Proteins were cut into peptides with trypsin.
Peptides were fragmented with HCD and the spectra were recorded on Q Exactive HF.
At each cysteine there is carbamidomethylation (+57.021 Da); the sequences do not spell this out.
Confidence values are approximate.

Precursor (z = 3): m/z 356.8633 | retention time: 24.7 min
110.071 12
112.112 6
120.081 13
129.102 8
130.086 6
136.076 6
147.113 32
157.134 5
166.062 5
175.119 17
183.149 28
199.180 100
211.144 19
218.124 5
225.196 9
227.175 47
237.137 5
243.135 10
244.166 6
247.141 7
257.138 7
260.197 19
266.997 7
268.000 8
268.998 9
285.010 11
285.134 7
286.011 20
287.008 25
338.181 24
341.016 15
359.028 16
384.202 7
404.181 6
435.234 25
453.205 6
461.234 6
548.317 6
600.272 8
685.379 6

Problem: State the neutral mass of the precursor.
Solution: M = (m/z − 1.00728) × 3 = 1067.568 Da.

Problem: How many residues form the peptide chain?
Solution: It has 8 residues.

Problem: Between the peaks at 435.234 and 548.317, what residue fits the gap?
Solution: The match is leucine or isoleucine (L/I): gap 113.083, residue mass 113.084.

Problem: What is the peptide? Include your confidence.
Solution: VHFHLPYR
How sure: very strong

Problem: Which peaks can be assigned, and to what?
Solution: y1 (175.12) | y2 (338.18) | y3 (435.23) | y4 (548.32) | y5 (685.38) | b2 (237.14) | b3 (384.20) | immonium H (110.07) | immonium F (120.08) | immonium Y (136.08)